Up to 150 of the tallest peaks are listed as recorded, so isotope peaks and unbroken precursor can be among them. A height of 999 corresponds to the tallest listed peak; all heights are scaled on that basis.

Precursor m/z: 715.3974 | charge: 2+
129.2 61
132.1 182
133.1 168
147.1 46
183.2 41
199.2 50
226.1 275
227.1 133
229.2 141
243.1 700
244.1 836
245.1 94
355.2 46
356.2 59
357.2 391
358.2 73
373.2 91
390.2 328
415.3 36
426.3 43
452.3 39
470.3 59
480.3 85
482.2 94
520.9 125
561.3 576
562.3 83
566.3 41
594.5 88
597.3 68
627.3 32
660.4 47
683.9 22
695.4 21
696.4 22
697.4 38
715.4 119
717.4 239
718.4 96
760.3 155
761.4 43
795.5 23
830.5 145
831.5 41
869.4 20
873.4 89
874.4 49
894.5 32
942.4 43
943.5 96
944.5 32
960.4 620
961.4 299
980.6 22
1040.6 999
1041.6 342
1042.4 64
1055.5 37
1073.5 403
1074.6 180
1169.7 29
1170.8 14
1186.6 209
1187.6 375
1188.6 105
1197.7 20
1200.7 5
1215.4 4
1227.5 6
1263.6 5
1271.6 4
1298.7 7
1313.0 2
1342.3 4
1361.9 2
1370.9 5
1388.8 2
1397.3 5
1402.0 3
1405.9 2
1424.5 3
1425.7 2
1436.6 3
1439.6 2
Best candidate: NQFPLLGVPMSVK
Estimated probability: 99%
Could also be: nothing close
Modified residues: none
Monoisotopic mass: 1428.7799 Da
Precursor error: +0.2 ppm
Share of listed intensity explained: 47%
Bond coverage: 7 of 12
Protein match: Fatty-acid amide hydrolase 2-B (faah2b, Q05AM4)
Observed mass: 1428.780 Da
Peak identities:
129.2 y1-H2O
147.1 y1
226.1 b2-NH3
229.2 y2-NH3
243.1 b2
373.2 b3-NH3
390.2 b3
470.3 b4-NH3
520.9 y10++
561.3 y5
562.3 y5 isotope
594.5 y11++
660.4 y6
695.4 b6-H2O
696.4 b6-NH3
830.5 y8
831.5 y8 isotope
869.4 b8
943.5 y9
944.5 y9 isotope
1040.6 y10
1041.6 y10 isotope
1169.7 y11-H2O
1170.8 y11-H2O isotope
1187.6 y11
1188.6 y11 isotope

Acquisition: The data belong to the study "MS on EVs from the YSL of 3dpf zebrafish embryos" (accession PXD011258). The material is from Danio rerio. Conditions of this sample: material: extracellular vesicles. Proteolytic enzyme: trypsin. Mass spectrometer: LTQ Orbitrap. Fragmentation method: HCD. Fragment tolerance: 0.5 m/z.